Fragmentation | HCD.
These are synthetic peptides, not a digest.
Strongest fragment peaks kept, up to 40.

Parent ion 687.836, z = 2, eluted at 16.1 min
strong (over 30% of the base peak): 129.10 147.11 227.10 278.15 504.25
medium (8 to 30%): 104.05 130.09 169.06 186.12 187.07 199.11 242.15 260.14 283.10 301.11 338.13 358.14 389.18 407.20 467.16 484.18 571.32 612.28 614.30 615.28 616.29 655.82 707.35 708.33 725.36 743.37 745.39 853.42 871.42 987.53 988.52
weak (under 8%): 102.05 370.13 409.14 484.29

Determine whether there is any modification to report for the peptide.
No modification to report.

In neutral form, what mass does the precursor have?
From (m/z − 1.00728) × 2 we get 1373.657 Da.

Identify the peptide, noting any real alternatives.
1. EGNSGGKIQPEMK: confident, 99%

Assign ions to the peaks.
a1 102.05
immonium M 104.05
y1-H2O 129.10
y1-NH3 130.09
y1 147.11
b2-H2O 169.06
GK internal 186.12
b2 187.07
PE-CO internal 199.11
PE internal 227.10
IQ internal 242.15
y2-H2O 260.14
y2 278.15
b3-H2O 283.10
b3 301.11
PEM internal 358.14
b4-H2O 370.13
y3-H2O 389.18
y3 407.20
b6-H2O 484.18
y4 504.25
b7-H2O 612.28
y5-H2O 614.30
y5-NH3 615.28
b8-H2O 725.36
b8 743.37
y6 745.39
b9-H2O 853.42
b9 871.42
y9 987.53

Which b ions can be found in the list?
b2, b3, b8 and b9.

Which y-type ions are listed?
y1, y2, y3, y4, y6 and y9.

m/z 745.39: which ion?
At m/z 745.39: y6, corresponding to the last 6 residues (IQPEMK), charge 1+.